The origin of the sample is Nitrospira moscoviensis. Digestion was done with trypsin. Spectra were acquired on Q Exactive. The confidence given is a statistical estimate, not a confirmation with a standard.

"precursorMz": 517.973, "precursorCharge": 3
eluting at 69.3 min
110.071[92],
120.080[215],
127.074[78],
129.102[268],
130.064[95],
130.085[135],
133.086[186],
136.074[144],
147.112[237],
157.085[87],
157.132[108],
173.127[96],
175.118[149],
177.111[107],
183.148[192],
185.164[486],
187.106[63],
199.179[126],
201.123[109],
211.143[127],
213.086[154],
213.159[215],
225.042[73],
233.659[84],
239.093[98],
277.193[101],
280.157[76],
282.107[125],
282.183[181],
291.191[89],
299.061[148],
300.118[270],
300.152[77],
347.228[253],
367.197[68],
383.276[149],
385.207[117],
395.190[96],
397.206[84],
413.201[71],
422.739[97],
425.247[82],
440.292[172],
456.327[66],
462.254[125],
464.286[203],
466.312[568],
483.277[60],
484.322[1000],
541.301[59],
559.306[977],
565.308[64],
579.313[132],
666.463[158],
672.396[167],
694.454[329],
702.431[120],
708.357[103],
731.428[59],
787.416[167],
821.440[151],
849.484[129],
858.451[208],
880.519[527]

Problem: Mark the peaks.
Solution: 147.112 = y1+ +K | 347.228 = y3+ +SL | 462.254 = y4+ +D | 559.306 = y5+ +P | 280.157 = y5++ | 672.396 = y6+ +I | 787.416 = y7+ +D | 858.451 = y8+ +A | 383.276 = b3+ +RIL | 484.322 = b4+ +T | 291.191 = b5++ +P | 694.454 = b6+ +L | 880.519 = b8+ +AD | 129.102 = y1-H2O+ | 130.085 = y1-NH3+ | 541.301 = y5-H2O+ | 385.207 = y7-H2O++ | 466.312 = b4-H2O+ | 233.659 = b4-H2O++ | 282.183 = b5-H2O++ | 456.327 = a4+ | 666.463 = a6+ | 173.127 = int SL-CO | 183.148 = int PL-CO | 201.123 = int SL | 211.143 = int PL | 213.086 = int PD | 282.107 = int PDS-H2O | 300.118 = int PDS | 300.152 = int LAD | 397.206 = int PLAD | 413.201 = int IPDS

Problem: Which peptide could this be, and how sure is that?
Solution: RILTPLADIPDSLK
ID confidence: firm, 99%